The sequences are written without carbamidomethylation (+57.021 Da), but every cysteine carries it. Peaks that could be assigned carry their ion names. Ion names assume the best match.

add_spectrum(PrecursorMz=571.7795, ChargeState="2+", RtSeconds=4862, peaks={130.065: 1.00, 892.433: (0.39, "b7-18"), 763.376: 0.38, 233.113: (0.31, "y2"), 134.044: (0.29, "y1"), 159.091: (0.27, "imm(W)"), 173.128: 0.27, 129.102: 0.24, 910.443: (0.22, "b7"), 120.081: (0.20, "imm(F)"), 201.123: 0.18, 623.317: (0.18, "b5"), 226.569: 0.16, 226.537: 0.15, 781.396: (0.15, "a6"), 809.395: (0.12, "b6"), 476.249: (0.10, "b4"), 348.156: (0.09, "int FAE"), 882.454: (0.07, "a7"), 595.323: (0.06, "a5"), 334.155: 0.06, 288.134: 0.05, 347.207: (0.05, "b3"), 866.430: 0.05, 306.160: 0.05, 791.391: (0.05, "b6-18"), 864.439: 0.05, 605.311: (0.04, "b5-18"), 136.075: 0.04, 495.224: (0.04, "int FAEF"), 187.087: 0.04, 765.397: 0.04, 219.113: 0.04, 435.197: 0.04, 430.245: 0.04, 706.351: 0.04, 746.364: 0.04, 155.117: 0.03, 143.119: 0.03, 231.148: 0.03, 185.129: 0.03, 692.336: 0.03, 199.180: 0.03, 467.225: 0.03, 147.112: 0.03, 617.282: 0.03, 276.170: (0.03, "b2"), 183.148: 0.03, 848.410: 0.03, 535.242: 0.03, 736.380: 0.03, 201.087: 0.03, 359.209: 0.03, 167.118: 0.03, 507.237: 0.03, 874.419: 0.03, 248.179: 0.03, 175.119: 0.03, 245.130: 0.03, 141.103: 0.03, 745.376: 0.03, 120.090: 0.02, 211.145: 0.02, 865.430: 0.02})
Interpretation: KFAEFWTVD
Match probability: 99%
Formula: C56H75N11O15 | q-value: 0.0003 | Taxon: Fervidobacterium changbaicum | Precursor neutral mass: 1141.544 Da | Residues whose order the peaks leave open: K1-F2

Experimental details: In terms of species, the sample is from Fervidobacterium changbaicum. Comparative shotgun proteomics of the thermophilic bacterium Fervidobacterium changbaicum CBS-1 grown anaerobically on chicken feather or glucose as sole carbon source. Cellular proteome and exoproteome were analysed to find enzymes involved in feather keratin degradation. Sample conditions: strain: CBS-1; genome: CP026721. Protease: trypsin. The mass spectrometer was Orbitrap Exploris 480.